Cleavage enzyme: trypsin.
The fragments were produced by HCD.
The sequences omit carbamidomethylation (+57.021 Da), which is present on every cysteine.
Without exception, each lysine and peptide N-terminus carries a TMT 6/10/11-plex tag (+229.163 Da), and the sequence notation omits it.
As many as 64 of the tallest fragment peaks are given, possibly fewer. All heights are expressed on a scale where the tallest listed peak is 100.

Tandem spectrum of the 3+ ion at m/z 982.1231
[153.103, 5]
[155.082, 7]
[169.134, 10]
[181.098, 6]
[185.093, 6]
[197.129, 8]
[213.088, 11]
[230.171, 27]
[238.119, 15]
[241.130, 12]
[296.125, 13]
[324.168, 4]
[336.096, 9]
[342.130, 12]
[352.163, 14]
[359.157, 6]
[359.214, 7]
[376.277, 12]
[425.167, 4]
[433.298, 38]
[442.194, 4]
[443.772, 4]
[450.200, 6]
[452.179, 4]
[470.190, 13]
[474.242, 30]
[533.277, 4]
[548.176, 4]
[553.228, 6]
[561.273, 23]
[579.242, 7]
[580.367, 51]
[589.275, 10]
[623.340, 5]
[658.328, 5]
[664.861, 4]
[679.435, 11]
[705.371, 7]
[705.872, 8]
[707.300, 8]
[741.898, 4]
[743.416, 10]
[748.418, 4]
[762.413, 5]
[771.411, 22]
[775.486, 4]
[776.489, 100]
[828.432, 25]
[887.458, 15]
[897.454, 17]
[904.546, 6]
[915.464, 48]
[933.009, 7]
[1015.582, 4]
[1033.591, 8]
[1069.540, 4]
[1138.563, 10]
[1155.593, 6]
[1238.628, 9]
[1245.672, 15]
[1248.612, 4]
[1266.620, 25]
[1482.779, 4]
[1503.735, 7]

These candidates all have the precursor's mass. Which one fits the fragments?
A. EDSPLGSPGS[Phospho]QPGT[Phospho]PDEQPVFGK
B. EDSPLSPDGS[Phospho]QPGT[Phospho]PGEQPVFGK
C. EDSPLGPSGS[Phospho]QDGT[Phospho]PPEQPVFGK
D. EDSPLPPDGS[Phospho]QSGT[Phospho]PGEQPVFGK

Option: A; peptide: EDSPLGSPGS[Phospho]QPGT[Phospho]PDEQPVFGK. Matching the b and y ions to the spectrum gives 17 for A, 12 for B, 14 for C and 12 for D.

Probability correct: 98%
Interpreted peaks: 155.082 int. PG, 169.134 int. PV-CO, 185.093 int. SP, 197.129 int. PV, 213.088 int. PD, 230.171 intact tag, 336.096 int. PGT[Phospho], 342.130 int. PDE, 359.214 b1, 376.277 y1, 433.298 y2, 470.190 int. PDEQ, 474.242 b2, 533.277 a3, 548.176 int. PGT[Phospho]PD, 561.273 b3, 580.367 y3, 623.340 y9^2+, 658.328 b4, 664.861 y10-H3PO4^2+, 679.435 y4, 741.898 y12-H3PO4^2+, 743.416 a5, 771.411 b5, 776.489 y5, 828.432 b6, 897.454 b7-H2O, 904.546 y6, 915.464 b7, 1015.582 y7-H2O, 1033.591 y7, 1069.540 b9, 1138.563 b10-H3PO4, 1245.672 y9, 1266.620 b11-H3PO4, 1482.779 y12-H3PO4